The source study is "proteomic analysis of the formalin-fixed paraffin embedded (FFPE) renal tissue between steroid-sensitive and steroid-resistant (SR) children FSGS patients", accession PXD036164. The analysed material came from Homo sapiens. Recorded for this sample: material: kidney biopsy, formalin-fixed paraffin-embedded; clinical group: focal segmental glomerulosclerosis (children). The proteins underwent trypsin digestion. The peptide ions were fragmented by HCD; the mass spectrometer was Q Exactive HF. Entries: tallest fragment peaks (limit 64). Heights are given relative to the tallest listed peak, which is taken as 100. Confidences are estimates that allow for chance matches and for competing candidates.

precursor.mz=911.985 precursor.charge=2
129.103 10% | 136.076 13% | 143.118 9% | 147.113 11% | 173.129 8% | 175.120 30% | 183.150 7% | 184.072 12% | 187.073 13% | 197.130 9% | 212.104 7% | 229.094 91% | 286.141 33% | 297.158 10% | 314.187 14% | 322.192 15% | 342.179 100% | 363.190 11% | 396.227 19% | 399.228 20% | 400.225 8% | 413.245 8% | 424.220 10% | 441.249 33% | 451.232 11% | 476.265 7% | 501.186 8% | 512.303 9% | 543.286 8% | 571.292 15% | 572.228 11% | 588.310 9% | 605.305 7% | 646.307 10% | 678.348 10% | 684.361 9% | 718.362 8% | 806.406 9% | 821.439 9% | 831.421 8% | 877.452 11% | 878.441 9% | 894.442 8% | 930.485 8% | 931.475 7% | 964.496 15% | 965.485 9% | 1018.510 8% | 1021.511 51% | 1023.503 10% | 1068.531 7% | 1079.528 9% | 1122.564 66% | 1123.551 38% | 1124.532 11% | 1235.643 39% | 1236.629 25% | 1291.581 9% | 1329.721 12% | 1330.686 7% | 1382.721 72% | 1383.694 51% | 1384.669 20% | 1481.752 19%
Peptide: (+57.02)-GNLVFLTGSAQNIEFR
Certainty: 65%
Neutral mass: 1821.955 Da
Peak annotations:
175.120: y1 +R
322.192: y2 +F
451.232: y3 +E
678.348: y5 +NI
806.406: y6 +Q
877.452: y7 +A
964.496: y8 +S
1021.511: y9 +G
1122.564: y10 +T
1235.643: y11 +L
1382.721: y12 +F
1481.752: y13 +V
229.094: b2 +(+57.02)-GN
342.179: b3 +L
441.249: b4 +V
588.310: b5 +F
424.220: b4-NH3
571.292: b5-NH3
684.361: b6-NH3
314.187: a3